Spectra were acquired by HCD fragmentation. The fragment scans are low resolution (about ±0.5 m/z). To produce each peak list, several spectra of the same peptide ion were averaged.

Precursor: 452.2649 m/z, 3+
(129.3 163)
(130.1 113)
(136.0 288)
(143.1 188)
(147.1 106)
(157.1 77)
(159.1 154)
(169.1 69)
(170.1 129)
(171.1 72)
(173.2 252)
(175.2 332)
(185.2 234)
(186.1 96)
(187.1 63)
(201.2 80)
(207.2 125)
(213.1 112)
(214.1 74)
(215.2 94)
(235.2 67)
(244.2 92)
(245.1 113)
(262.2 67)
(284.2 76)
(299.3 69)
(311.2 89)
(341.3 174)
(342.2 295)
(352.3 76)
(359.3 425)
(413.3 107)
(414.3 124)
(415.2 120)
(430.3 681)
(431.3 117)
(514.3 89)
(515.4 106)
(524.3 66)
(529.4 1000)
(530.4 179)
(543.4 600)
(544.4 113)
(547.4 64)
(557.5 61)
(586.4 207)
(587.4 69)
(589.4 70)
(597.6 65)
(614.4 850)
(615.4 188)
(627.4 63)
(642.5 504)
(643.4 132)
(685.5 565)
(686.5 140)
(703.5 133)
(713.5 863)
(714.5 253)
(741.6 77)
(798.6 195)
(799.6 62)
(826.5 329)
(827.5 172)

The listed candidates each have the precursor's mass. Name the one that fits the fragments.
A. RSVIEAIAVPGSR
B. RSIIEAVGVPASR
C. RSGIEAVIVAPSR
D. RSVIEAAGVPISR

It's C: RSGIEAVIVAPSR. Looking at matched b and y ions, we get 6 for A, 12 for B, 17 for C and 4 for D.

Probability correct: 0.99
Annotated peaks: {"157.1": "y_1-H2O", "175.2": "y_1", "244.2": "b_2", "245.1": "y_2-NH3", "262.2": "y_2", "284.2": "b_3-NH3", "341.3": "y_3-H2O", "342.2": "y_3-NH3", "359.3": "y_3", "413.3": "y_4-NH3", "414.3": "b_4", "430.3": "y_4", "431.3": "y_4+i", "515.4": "a_5", "529.4": "y_5", "530.4": "y_5+i", "543.4": "b_5", "544.4": "b_5+i", "614.4": "b_6", "615.4": "b_6+i", "642.5": "y_6", "643.4": "y_6+i", "713.5": "b_7", "714.5": "b_7+i", "741.6": "y_7", "826.5": "b_8", "827.5": "b_8+i"}